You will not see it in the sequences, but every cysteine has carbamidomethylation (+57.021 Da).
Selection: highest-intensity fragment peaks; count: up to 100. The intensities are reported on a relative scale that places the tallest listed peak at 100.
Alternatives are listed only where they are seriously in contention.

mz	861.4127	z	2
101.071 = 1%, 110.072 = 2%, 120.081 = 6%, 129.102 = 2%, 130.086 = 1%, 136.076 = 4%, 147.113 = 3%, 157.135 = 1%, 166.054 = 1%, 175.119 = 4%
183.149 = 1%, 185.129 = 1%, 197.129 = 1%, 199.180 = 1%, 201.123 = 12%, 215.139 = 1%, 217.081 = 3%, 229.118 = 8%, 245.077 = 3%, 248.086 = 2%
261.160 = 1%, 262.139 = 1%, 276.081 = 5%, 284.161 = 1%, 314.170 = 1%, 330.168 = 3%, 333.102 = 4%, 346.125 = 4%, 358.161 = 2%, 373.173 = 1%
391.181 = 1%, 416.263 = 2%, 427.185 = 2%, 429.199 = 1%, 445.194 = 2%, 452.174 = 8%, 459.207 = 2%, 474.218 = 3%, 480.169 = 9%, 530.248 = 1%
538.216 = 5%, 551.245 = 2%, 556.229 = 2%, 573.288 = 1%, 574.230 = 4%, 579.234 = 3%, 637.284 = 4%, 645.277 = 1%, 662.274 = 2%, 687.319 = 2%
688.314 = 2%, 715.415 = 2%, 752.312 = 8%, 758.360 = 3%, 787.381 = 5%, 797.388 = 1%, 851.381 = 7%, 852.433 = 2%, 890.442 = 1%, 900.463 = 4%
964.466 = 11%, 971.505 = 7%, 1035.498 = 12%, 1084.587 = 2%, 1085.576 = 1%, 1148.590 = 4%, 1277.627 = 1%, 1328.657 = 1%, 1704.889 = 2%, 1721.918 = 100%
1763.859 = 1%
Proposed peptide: DLTDELALVDVM(ox)EDK
Reliability: confident, 99%
PTMs: oxidation on M12
Formula: C72H120N16O30S
Calculated monoisotopic mass: 1720.8077 Da
Explained intensity: 43%
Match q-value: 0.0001
From protein: L-lactate dehydrogenase A chain (ldha, Q9PVK5)
Location: 44-58
Organism: Danio rerio
Measured neutral mass: 1720.811 Da
Matched peaks: 129.10 (y1-H2O), 130.09 (y1-NH3), 147.11 (y1), 201.12 (a2), 229.12 (b2), 262.14 (y2), 314.17 (int. ELA), 330.17 (b3), 346.13 (int. TDE), 358.16 (int. DEL), 373.17 (y3-H2O), 391.18 (y3), 427.19 (b4-H2O), 429.20 (int. DELA), 445.19 (b4), 459.21 (int. LTDE), 474.22 (y8-NH3++), 538.22 (y4), 556.23 (b5-H2O), 573.29 (y5-CH4SO), 574.23 (b5), 637.28 (y5), 687.32 (b6), 688.31 (y12-NH3++), 752.31 (y6), 758.36 (b7), 787.38 (y7-CH4SO), 851.38 (y7), 900.46 (y8-CH4SO), 964.47 (y8), 971.51 (y9-CH4SO), 1035.50 (y9), 1084.59 (y10-CH4SO), 1148.59 (y10), 1277.63 (y11), 1328.66 (y12-CH4SO)

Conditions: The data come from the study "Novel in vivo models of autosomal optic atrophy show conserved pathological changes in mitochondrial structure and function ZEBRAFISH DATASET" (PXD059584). Species sampled: Danio rerio. Conditions of this sample: material: larval heads. The proteins had been digested by trypsin. The experiment used Q Exactive as its mass spectrometer. Fragment peaks have been charge-reduced to 1+ wherever their charge could be determined.